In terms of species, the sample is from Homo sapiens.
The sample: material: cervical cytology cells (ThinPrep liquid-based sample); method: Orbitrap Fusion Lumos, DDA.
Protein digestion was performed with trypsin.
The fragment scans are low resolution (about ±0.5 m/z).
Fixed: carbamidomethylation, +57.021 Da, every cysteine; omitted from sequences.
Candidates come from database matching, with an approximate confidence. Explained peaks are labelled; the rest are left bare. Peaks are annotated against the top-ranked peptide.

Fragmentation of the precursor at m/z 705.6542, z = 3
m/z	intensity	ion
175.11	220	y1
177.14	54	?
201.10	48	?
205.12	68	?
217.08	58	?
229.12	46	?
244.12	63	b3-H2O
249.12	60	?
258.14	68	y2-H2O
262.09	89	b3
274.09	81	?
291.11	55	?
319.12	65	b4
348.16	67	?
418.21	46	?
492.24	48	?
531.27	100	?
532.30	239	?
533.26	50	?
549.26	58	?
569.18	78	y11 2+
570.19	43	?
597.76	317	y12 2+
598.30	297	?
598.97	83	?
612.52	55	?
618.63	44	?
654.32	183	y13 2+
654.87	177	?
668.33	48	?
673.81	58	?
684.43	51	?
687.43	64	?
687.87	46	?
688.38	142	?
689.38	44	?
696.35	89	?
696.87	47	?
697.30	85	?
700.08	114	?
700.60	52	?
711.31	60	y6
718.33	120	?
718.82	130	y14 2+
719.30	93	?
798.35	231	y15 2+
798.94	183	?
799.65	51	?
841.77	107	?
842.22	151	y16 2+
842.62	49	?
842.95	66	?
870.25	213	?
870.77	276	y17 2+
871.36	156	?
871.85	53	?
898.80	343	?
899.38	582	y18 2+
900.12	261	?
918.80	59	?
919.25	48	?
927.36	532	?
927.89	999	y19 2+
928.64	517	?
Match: GGFGGGSCQLGGGRGVSTCSTR 99%
Elemental formula: C82H135N31O31S2
Precursor error: +1.2 ppm
Share of listed intensity explained: 39%
Bonds covered: 11 of 21
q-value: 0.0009
Protein's organism: Homo sapiens
Specificity: one end was not made by the enzyme
Stretches of unproven order: G1-F3, G12-V16, S17-T21